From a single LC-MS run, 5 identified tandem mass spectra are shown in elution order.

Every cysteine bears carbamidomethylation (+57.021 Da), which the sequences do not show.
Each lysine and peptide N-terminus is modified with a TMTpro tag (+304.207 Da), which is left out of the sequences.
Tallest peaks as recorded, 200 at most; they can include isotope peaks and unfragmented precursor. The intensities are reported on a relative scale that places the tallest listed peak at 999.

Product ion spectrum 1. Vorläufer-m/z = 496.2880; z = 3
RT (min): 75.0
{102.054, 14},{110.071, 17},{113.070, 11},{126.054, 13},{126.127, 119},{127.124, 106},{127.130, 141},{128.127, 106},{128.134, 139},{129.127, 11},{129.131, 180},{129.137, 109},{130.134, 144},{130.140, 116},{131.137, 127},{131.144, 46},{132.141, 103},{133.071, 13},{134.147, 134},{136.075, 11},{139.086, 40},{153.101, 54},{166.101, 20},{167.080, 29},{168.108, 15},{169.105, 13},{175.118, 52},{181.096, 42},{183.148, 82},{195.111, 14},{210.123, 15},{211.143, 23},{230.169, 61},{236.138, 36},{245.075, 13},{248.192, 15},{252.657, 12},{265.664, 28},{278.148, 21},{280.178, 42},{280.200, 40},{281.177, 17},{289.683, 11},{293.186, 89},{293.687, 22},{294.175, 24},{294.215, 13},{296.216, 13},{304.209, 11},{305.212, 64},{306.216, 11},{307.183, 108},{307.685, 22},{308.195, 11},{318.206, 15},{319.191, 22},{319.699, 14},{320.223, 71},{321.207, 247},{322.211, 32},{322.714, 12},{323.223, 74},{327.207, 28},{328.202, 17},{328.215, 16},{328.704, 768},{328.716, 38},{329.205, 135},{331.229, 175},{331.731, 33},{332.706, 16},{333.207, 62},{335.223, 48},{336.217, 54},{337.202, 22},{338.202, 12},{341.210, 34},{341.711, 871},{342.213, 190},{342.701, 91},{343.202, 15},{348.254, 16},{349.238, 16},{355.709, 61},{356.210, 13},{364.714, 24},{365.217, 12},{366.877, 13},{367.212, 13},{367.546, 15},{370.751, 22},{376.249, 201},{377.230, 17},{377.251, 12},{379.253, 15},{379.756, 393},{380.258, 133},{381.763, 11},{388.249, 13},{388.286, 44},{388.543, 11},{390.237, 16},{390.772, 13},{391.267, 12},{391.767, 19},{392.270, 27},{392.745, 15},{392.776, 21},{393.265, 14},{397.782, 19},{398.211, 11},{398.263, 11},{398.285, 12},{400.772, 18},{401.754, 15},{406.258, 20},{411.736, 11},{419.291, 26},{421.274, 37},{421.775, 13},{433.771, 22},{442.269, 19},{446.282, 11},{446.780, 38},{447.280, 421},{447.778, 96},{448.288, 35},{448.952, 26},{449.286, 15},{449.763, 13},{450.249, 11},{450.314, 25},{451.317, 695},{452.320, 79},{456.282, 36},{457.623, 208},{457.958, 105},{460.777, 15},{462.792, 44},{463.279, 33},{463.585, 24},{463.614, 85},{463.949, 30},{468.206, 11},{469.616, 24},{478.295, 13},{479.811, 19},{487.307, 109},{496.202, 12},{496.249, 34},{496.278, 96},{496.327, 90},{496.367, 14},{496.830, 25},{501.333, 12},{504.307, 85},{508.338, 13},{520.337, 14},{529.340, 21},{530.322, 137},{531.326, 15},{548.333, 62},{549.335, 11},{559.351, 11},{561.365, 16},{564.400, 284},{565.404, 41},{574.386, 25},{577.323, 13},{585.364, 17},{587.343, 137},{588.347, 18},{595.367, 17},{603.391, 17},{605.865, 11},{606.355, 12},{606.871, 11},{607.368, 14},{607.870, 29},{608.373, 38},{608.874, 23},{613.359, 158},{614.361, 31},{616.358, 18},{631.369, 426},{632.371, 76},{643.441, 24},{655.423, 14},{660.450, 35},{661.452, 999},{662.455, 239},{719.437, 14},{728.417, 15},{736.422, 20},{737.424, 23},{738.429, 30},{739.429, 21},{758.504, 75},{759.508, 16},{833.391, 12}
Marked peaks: 451.317 y1 | 564.400 y2 | 661.452 y3 | 331.229 y3++ | 758.504 y4 | 379.756 y4++ | 376.249 b1 | 548.333 b3 | 643.441 y3-H2O | 421.274 y5-H3PO4++ | 530.322 b3-H2O | 631.369 b4-H3PO4 | 728.417 b5-H3PO4 | 348.254 a1 | 419.291 a2 | 520.337 a3 | 183.148 int. PI-CO | 195.111 int. PP | 211.143 int. PI | 308.195 int. PPI | 305.212 whole tag | 126.127 tag reporter | 127.124 tag reporter | 127.130 tag reporter | 128.127 tag reporter | 128.134 tag reporter | 129.127 tag reporter | 129.131 tag reporter | 129.137 tag reporter | 130.134 tag reporter | 130.140 tag reporter | 131.137 tag reporter | 131.144 tag reporter | 132.141 tag reporter | 134.147 tag reporter | 306.216 whole tag M+1 | 331.731 y3++ M+1 | 377.251 b1 M+1 | 380.258 y4++ M+1 | 421.775 y5-H3PO4++ M+1 | 452.320 y1 M+1 | 531.326 b3-H2O M+1 | 549.335 b3 M+1 | 565.404 y2 M+1 | 632.371 b4-H3PO4 M+1 | 662.455 y3 M+1 | 759.508 y4 M+1
Potential peptides:
  AATT[+79.9663]PPIK (98%)
Error: -2.1 ppm
Explained intensity: 46%
Cleavages seen: 6 of 7
Measured neutral mass: 1485.842 Da

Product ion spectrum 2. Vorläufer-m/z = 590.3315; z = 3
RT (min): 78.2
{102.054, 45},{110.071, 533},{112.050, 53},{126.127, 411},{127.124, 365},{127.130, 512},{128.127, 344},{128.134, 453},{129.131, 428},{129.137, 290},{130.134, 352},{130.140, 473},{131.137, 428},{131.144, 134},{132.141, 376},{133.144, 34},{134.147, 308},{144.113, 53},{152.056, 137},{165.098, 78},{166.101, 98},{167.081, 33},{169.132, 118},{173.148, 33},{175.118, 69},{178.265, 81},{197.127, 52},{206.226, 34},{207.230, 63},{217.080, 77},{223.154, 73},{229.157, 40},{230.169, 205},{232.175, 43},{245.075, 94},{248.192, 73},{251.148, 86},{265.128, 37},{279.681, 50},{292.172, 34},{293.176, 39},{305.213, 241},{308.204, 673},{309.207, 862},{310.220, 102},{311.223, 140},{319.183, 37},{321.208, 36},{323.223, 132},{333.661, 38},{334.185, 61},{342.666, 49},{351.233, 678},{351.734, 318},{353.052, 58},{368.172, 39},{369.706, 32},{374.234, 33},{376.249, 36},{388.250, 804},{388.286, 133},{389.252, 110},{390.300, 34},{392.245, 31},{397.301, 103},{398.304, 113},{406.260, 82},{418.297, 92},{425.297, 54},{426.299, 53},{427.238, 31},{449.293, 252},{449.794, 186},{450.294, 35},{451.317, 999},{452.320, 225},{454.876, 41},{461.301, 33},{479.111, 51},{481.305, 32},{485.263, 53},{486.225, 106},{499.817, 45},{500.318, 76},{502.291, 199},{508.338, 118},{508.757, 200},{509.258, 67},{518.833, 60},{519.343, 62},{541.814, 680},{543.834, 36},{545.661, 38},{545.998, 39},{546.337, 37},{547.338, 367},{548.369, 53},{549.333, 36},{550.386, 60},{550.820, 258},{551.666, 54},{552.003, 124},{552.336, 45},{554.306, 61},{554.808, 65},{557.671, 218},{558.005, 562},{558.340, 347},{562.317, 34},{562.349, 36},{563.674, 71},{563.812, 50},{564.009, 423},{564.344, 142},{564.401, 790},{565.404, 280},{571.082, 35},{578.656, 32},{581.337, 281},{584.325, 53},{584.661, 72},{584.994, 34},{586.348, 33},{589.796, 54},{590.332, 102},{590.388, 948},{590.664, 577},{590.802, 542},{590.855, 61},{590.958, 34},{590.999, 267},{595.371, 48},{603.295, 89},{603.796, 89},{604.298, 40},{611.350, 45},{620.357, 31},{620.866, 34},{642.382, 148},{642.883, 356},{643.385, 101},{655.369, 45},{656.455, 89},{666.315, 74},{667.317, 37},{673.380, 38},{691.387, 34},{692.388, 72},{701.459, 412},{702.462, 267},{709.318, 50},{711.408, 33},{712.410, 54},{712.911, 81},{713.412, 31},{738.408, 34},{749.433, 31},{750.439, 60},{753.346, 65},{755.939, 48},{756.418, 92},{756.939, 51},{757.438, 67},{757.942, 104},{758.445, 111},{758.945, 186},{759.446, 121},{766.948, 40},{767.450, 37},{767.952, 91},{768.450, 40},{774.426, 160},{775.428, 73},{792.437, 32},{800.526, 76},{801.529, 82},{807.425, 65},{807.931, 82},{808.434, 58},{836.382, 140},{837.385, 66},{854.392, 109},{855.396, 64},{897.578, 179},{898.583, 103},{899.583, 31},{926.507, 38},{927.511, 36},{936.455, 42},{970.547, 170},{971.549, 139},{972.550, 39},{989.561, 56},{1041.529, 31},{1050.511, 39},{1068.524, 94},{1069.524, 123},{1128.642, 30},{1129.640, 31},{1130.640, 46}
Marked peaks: 451.317 y1 | 564.401 y2 | 701.459 y3 | 351.233 y3++ | 800.526 y4 | 897.578 y5 | 449.293 y5++ | 499.817 y6++ | 642.382 y9++ | 486.225 b1 | 1068.524 b7 | 603.295 b8++ | 586.348 b3-H3PO4 | 666.315 b3-H2O | 673.380 b4-H3PO4 | 753.346 b4-H2O | 774.426 b5-H3PO4 | 854.392 b5-H2O | 970.547 b7-H3PO4 | 1050.511 b7-H2O | 554.306 b8-H3PO4++ | 557.671 p-H3PO4+++ | 584.325 p-H2O+++ | 590.332 p+++ | 334.185 int. PVH | 110.071 immonium H | 305.213 whole tag | 126.127 tag reporter | 127.124 tag reporter | 127.130 tag reporter | 128.127 tag reporter | 128.134 tag reporter | 129.131 tag reporter | 129.137 tag reporter | 130.134 tag reporter | 130.140 tag reporter | 131.137 tag reporter | 131.144 tag reporter | 132.141 tag reporter | 133.144 tag reporter | 134.147 tag reporter | 351.734 y3++ M+1 | 449.794 y5++ M+1 | 450.294 y5++ M+2 | 452.320 y1 M+1 | 554.808 b8-H3PO4++ M+1 | 565.404 y2 M+1 | 584.661 p-H2O+++ M+1 | 584.994 p-H2O+++ M+2 | 603.796 b8++ M+1 | 604.298 b8++ M+2 | 667.317 b3-H2O M+1 | 702.462 y3 M+1 | 775.428 b5-H3PO4 M+1 | 855.396 b5-H2O M+1 | 898.583 y5 M+1 | 899.583 y5 M+2 | 971.549 b7-H3PO4 M+1 | 972.550 b7-H3PO4 M+2 | 1069.524 b7 M+1
Potential peptides:
  T[+79.9663]PTSTPVHLK (99%)
Error: -3.1 ppm
Explained intensity: 45%
Cleavages seen: 7 of 9
Measured neutral mass: 1767.973 Da

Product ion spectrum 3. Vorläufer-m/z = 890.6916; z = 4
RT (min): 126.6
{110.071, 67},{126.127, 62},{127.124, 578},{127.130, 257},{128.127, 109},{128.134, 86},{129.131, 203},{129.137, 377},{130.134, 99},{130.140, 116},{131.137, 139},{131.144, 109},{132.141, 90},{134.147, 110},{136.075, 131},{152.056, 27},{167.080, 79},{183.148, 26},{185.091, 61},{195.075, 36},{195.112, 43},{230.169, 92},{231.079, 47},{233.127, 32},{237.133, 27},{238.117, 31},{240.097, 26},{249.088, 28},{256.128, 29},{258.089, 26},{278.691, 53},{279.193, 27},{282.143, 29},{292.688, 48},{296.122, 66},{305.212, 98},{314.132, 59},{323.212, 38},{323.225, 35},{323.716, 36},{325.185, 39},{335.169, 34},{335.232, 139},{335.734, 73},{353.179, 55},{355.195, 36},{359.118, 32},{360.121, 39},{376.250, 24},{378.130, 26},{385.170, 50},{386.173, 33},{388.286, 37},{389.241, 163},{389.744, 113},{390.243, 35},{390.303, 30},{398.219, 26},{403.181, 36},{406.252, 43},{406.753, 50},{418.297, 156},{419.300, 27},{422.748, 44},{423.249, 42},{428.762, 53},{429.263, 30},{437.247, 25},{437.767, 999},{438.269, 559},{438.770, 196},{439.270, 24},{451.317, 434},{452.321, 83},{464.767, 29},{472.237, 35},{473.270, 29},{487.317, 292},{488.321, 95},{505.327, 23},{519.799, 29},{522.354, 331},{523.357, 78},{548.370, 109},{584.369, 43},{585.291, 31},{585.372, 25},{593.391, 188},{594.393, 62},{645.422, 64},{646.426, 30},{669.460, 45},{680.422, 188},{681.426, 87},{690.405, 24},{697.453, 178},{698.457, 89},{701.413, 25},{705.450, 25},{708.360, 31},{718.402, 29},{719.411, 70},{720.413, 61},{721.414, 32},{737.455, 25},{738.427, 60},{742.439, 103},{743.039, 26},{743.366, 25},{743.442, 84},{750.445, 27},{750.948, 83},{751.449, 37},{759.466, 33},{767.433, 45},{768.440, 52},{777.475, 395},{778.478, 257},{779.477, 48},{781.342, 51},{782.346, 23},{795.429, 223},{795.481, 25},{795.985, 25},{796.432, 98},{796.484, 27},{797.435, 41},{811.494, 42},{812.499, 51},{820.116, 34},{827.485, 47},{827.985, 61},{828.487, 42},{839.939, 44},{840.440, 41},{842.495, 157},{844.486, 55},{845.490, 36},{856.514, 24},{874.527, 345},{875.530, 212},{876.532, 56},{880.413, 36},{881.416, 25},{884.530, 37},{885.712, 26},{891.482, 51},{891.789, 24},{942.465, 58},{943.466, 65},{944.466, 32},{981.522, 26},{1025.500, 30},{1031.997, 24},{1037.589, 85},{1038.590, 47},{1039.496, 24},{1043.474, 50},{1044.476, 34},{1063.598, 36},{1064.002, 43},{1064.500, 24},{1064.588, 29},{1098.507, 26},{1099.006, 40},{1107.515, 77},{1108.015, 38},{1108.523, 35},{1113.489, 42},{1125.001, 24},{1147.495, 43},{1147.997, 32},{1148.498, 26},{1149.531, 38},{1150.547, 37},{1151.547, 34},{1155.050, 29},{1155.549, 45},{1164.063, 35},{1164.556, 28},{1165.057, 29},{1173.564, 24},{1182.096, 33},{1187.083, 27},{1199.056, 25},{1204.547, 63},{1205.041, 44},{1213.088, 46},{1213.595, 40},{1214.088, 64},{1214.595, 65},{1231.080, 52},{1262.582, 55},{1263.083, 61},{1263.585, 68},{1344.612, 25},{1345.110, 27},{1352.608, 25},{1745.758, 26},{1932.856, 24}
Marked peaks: 451.317 y1 | 522.354 y2 | 593.391 y3 | 680.422 y4 | 777.475 y5 | 389.241 y5++ | 874.527 y6 | 437.767 y6++ | 1037.589 y7 | 418.297 b1 | 585.291 b2 | 795.429 b4 | 942.465 b5 | 505.327 y2-NH3 | 759.466 y5-H2O | 856.514 y6-H2O | 428.762 y6-H2O++ | 487.317 b2-H3PO4 | 584.369 b3-H3PO4 | 697.453 b4-H3PO4 | 844.486 b5-H3PO4 | 1025.500 b6-H2O | 1147.495 b18-NH3++ | 1213.088 b20-H3PO4++ | 390.303 a1 | 767.433 a4 | 167.080 int. PS-H2O | 185.091 int. PS | 195.112 int. PP | 231.079 int. M[+15.9949]T-H2O | 237.133 int. VH | 238.117 int. PSA-H2O | 249.088 int. M[+15.9949]T | 256.128 int. PSA | 282.143 int. PPS | 353.179 int. PPSA | 359.118 int. QDD | 360.121 int. M[+15.9949]TE-H2O | 378.130 int. M[+15.9949]TE | 437.247 int. VHSL | 473.270 int. LVYP | 110.071 immonium H | 136.075 immonium Y | 305.212 whole tag | 126.127 tag reporter | 127.124 tag reporter | 127.130 tag reporter | 128.127 tag reporter | 128.134 tag reporter | 129.131 tag reporter | 129.137 tag reporter | 130.134 tag reporter | 130.140 tag reporter | 131.137 tag reporter | 131.144 tag reporter | 132.141 tag reporter | 134.147 tag reporter | 389.744 y5++ M+1 | 390.243 y5++ M+2 | 419.300 b1 M+1 | 429.263 y6-H2O++ M+1 | 438.269 y6++ M+1 | 438.770 y6++ M+2 | 439.270 y6++ M+3 | 452.321 y1 M+1 | 488.321 b2-H3PO4 M+1 | 523.357 y2 M+1 | 585.372 b3-H3PO4 M+1 | 594.393 y3 M+1 | 681.426 y4 M+1 | 698.457 b4-H3PO4 M+1 | 778.478 y5 M+1 | 779.477 y5 M+2 | 796.432 b4 M+1 | 797.435 b4 M+2 | 845.490 b5-H3PO4 M+1 | 875.530 y6 M+1 | 876.532 y6 M+2 | 943.466 b5 M+1 | 944.466 b5 M+2 | 1038.590 y7 M+1 | 1147.997 b18-NH3++ M+1 | 1148.498 b18-NH3++ M+2 | 1213.595 b20-H3PO4++ M+1 | 1214.088 b20-H3PO4++ M+2 | 1214.595 b20-H3PO4++ M+3
Potential peptides:
  LS[+79.9663]PIM[+15.9949]TEQDDLGDGDVHSLVYPPSAAK (99%)
Error: -2.2 ppm
Explained intensity: 68%
Cleavages seen: 11 of 26
Measured neutral mass: 3558.737 Da

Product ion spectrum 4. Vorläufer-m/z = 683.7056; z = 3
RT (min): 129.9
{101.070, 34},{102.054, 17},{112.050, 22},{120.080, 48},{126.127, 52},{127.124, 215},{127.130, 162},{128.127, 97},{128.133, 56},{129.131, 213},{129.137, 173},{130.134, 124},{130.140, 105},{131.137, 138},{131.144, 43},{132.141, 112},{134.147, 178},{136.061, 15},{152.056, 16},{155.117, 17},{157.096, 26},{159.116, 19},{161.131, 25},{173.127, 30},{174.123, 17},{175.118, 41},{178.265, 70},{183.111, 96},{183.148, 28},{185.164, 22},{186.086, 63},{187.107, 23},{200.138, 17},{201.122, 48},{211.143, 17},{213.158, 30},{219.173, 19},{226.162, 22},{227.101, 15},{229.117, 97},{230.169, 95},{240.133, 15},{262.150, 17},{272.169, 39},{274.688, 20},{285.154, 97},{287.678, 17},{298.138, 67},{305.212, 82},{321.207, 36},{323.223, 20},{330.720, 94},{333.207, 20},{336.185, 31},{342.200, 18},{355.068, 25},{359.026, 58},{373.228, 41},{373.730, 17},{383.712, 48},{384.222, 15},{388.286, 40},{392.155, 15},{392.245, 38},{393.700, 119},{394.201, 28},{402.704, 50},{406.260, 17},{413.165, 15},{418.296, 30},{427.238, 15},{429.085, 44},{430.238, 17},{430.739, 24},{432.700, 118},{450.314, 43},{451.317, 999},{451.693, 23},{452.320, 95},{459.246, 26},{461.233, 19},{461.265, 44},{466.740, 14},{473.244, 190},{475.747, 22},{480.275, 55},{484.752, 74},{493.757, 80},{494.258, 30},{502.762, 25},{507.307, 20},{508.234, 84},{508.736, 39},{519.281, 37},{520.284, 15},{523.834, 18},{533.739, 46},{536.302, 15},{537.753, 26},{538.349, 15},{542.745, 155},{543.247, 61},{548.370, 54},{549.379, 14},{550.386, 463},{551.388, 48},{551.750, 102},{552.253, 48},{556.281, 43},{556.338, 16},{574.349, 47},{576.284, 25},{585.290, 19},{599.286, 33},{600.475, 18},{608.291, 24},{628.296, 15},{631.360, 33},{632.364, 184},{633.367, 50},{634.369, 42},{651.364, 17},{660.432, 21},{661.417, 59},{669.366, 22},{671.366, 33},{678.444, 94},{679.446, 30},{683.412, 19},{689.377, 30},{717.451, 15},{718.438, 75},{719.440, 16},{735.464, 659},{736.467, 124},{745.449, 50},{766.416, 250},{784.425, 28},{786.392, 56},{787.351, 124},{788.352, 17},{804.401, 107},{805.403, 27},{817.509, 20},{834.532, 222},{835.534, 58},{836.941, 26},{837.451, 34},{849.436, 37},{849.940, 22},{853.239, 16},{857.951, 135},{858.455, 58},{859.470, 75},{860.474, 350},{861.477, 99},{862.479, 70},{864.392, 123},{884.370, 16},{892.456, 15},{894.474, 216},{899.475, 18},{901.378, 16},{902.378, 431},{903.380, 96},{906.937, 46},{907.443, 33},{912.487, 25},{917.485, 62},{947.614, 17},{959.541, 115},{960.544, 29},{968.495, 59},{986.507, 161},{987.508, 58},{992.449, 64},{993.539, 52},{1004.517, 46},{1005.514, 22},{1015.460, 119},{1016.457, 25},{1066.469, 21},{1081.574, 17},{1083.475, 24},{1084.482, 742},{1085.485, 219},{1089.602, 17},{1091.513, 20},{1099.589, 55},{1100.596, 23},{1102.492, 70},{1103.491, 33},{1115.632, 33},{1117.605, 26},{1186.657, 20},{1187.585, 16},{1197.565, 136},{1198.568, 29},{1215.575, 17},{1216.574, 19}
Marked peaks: 451.317 y1 | 226.162 y1++ | 550.386 y2 | 678.444 y3 | 735.464 y4 | 834.532 y5 | 947.614 y6 | 392.245 b1 | 787.351 b4 | 902.378 b5 | 1015.460 b6 | 1102.492 b7 | 1215.575 b8 | 660.432 y3-H2O | 661.417 y3-NH3 | 717.451 y4-H2O | 718.438 y4-NH3 | 817.509 y5-NH3 | 461.265 b2-H3PO4 | 574.349 b3-H3PO4 | 689.377 b4-H3PO4 | 804.401 b5-H3PO4 | 884.370 b5-H2O | 917.485 b6-H3PO4 | 1004.517 b7-H3PO4 | 1084.482 b7-H2O | 1117.605 b8-H3PO4 | 1197.565 b8-H2O | 1187.585 a8 | 157.096 int. VG | 173.127 int. LS-CO | 183.111 int. LS-H2O | 185.164 int. IV-CO | 186.086 int. GQ | 201.122 int. LS | 213.158 int. IV | 229.117 int. LD | 285.154 int. VGQ | 384.222 int. VGQV | 101.070 immonium Q | 305.212 whole tag | 126.127 tag reporter | 127.124 tag reporter | 127.130 tag reporter | 128.127 tag reporter | 128.133 tag reporter | 129.131 tag reporter | 129.137 tag reporter | 130.134 tag reporter | 130.140 tag reporter | 131.137 tag reporter | 131.144 tag reporter | 132.141 tag reporter | 134.147 tag reporter | 452.320 y1 M+1 | 551.388 y2 M+1 | 679.446 y3 M+1 | 719.440 y4-NH3 M+1 | 736.467 y4 M+1 | 788.352 b4 M+1 | 805.403 b5-H3PO4 M+1 | 835.534 y5 M+1 | 903.380 b5 M+1 | 1005.514 b7-H3PO4 M+1 | 1016.457 b6 M+1 | 1085.485 b7-H2O M+1 | 1103.491 b7 M+1 | 1198.568 b8-H2O M+1 | 1216.574 b8 M+1
Potential peptides:
  SS[+79.9663]LDDLSIVGQVK (95%)
Error: -5.0 ppm
Explained intensity: 56%
Cleavages seen: 10 of 12
Measured neutral mass: 2048.095 Da

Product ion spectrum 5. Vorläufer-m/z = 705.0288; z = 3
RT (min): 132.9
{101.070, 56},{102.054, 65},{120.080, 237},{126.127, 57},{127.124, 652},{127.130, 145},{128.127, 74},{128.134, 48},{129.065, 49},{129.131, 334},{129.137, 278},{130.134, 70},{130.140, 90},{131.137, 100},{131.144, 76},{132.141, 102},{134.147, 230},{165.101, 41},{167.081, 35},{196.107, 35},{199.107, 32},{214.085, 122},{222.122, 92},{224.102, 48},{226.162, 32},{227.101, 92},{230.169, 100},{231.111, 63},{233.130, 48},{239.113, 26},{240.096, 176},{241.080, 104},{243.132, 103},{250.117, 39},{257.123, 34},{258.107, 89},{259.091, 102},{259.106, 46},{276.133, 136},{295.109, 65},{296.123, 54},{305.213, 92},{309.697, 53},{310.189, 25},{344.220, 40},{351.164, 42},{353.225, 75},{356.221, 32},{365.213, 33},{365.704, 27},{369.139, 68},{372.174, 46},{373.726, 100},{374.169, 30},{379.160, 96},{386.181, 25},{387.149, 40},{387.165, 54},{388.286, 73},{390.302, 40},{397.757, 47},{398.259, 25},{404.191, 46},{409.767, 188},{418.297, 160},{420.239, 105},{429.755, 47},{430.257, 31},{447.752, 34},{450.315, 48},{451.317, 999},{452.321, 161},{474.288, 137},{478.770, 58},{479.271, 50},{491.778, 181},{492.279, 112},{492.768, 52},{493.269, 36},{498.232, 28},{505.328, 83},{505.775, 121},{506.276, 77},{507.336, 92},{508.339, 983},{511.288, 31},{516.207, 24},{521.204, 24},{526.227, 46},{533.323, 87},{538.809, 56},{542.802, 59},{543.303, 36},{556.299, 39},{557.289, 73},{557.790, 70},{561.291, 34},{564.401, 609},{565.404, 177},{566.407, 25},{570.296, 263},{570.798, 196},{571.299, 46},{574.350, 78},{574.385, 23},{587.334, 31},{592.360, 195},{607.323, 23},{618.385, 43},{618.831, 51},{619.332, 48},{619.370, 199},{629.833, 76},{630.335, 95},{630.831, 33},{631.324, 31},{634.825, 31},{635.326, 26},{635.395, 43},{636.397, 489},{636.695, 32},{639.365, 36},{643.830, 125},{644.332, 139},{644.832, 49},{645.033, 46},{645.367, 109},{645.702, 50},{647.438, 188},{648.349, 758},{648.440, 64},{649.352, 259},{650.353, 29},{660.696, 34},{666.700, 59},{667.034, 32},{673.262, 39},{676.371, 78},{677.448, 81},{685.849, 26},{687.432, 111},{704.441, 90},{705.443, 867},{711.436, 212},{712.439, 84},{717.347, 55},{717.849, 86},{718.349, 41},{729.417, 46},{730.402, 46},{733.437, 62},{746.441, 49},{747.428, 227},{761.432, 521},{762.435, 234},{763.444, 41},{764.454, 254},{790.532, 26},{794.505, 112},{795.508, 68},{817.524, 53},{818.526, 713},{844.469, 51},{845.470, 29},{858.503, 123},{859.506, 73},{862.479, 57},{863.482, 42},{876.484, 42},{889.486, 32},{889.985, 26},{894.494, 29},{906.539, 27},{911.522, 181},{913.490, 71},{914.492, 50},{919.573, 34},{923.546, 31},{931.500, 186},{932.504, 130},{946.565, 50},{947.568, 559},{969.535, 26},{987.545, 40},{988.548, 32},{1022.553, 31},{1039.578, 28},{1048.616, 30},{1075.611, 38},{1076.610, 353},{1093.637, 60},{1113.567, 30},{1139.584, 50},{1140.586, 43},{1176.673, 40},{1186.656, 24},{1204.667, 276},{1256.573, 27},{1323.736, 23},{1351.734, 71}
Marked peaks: 451.317 y1 | 226.162 y1++ | 564.401 y2 | 711.436 y3 | 356.221 y3++ | 858.503 y4 | 429.755 y4++ | 987.545 y5 | 542.802 y6++ | 420.239 b1 | 533.323 b2 | 648.349 b3 | 761.432 b4 | 862.479 b5 | 647.438 y3-CH4SO | 794.505 y4-CH4SO | 397.757 y4-CH4SO++ | 923.546 y5-CH4SO | 969.535 y5-H2O | 630.335 b3-H2O | 844.469 b5-H2O | 931.500 b6-H3PO4 | 505.328 a2 | 733.437 a4 | 374.169 int. PEF | 521.204 int. PEFM[+15.9949] | 102.054 immonium E | 120.080 immonium F | 305.213 whole tag | 126.127 tag reporter | 127.124 tag reporter | 127.130 tag reporter | 128.127 tag reporter | 128.134 tag reporter | 129.131 tag reporter | 129.137 tag reporter | 130.134 tag reporter | 130.140 tag reporter | 131.137 tag reporter | 131.144 tag reporter | 132.141 tag reporter | 134.147 tag reporter | 398.259 y4-CH4SO++ M+1 | 430.257 y4++ M+1 | 452.321 y1 M+1 | 543.303 y6++ M+1 | 565.404 y2 M+1 | 566.407 y2 M+2 | 648.440 y3-CH4SO M+1 | 649.352 b3 M+1 | 650.353 b3 M+2 | 712.439 y3 M+1 | 762.435 b4 M+1 | 763.444 b4 M+2 | 795.508 y4-CH4SO M+1 | 845.470 b5-H2O M+1 | 859.506 y4 M+1 | 863.482 b5 M+1 | 932.504 b6-H3PO4 M+1 | 988.548 y5 M+1
Potential peptides:
  DIDITS[+79.9663]PEFM[+15.9949]IK (98%)
Error: -3.1 ppm
Explained intensity: 40%
Cleavages seen: 11 of 11
Measured neutral mass: 2112.065 Da

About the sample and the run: TMT-labelled peptides enriched for phosphopeptides (pS/pT/pY), fractionated, analysed by LC-MS with a 180 min gradient. Experimental condition: fraction: 1. The digestion used trypsin. Fragmentation type: HCD.